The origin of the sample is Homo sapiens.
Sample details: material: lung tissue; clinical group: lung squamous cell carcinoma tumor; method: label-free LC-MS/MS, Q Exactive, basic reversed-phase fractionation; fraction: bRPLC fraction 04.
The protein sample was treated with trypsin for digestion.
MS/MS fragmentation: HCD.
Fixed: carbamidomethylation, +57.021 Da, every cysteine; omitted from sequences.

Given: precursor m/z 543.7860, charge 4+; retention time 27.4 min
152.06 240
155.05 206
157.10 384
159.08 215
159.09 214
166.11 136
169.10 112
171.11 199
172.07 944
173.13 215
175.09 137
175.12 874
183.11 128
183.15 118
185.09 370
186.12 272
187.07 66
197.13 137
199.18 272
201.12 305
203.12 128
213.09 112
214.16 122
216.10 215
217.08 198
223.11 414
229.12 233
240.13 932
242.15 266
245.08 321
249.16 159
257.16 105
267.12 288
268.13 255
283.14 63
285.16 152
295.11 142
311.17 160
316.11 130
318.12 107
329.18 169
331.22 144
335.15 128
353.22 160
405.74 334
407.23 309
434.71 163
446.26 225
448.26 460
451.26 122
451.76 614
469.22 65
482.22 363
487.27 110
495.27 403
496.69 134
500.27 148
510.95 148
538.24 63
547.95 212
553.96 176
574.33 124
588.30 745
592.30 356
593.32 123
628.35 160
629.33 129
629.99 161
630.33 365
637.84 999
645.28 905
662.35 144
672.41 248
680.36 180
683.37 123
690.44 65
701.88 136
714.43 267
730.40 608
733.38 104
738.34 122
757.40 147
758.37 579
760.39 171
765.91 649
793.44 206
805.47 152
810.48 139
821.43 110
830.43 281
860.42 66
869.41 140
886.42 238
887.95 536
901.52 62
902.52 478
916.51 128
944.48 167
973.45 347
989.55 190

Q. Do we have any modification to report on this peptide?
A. Yes. What should be reported: carbamylation on the N-terminus.

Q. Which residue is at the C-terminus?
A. Arginine [R].

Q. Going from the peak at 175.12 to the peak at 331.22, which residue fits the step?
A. Taking the difference yields 156.10, in agreement with arginine (R), residue mass 156.10.

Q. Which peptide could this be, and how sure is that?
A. [+43.0058]-QILDEAGKVGELCAGKERR, high, 99%

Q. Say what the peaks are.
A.
| m/z | ion |
|---|---|
| 166.11 | y2++ |
| 172.07 | b1 |
| 175.12 | y1 |
| 257.16 | a2 |
| 268.13 | b2-NH3 |
| 285.16 | b2 |
| 316.11 | internal-DEA |
| 331.22 | y2 |
| 487.27 | y13+++ |
| 495.27 | y8++ |
| 510.95 | y14+++ |
| 553.96 | y15+++ |
| 588.30 | y10++ |
| 592.30 | b11++ |
| 628.35 | y5-NH3 |
| 629.33 | y11-NH3++ |
| 629.99 | y17+++ |
| 637.84 | y11++ |
| 701.88 | y12++ |
| 730.40 | y13++ |
| 757.40 | y14-NH3++ |
| 765.91 | y14++ |
| 821.43 | y15-H2O++ |
| 830.43 | y15++ |
| 887.95 | y16++ |

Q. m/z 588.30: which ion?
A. m/z 588.30 corresponds to y10++, i.e. the last 10 residues (GELCAGKERR), charge 2+.

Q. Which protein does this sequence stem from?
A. Vinculin (VCL, P18206), residues 301 to 319.

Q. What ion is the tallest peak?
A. m/z 637.84 is assigned as y11++, that is, the last 11 residues (VGELCAGKERR), charge 2+.

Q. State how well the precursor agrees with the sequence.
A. By calculation the m/z is 543.7852, which means an error of +1.5 ppm.